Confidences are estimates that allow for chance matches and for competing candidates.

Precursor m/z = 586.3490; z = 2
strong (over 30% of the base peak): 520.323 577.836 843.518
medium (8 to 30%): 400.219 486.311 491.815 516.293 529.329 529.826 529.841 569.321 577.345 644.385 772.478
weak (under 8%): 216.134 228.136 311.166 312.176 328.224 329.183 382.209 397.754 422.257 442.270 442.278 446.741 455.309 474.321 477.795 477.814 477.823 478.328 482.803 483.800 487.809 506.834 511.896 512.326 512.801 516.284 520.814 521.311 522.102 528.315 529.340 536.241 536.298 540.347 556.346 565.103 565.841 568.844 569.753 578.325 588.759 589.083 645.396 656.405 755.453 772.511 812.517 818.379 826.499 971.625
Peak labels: 216.134: internal SK, 228.136: internal AVG, 329.183: b(3), 382.209: b(4)-H2O, 397.754: b(7)-H2O++, 400.219: b(4), 422.257: y(8)++, 442.278: b(8)++, 455.309: internal KRAV, 477.795: y(9)-NH3++, 482.803: b(9)-H2O++, 486.311: y(9)++, 491.815: b(9)++, 516.293: y(5), 520.323: b(10)++, 521.311: y(10)-NH3++, 528.315: b(5), 529.826: y(10)++, 577.345: p-H2O++, 577.836: p-NH3++, 644.385: y(6), 656.405: b(6), 755.453: y(7)-NH3, 772.478: y(7), 812.517: b(7), 826.499: y(8)-NH3, 843.518: y(8)
Matches: {"[Acetyl]-ASKAKKRAVGN": "99%"}
Molecular formula: C49H90N18O15
Theoretical neutral mass: 1170.6833 Da
Precursor mass error: +0.1 ppm
Intensity explained: 71%
Bonds covered: 10 of 10
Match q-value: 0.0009
Protein's organism: Mus musculus
Order not fixed by the main ion series: none

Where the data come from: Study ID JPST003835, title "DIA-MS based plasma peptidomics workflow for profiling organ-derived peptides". The specimen is from Mus musculus. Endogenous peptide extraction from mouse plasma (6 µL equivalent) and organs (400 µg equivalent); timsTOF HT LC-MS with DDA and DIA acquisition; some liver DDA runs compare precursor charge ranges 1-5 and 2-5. Sample conditions: material: kidney; extract: endogenous peptide extract. Enzyme: none (no digestion step). The peptides were measured on timsTOF HT.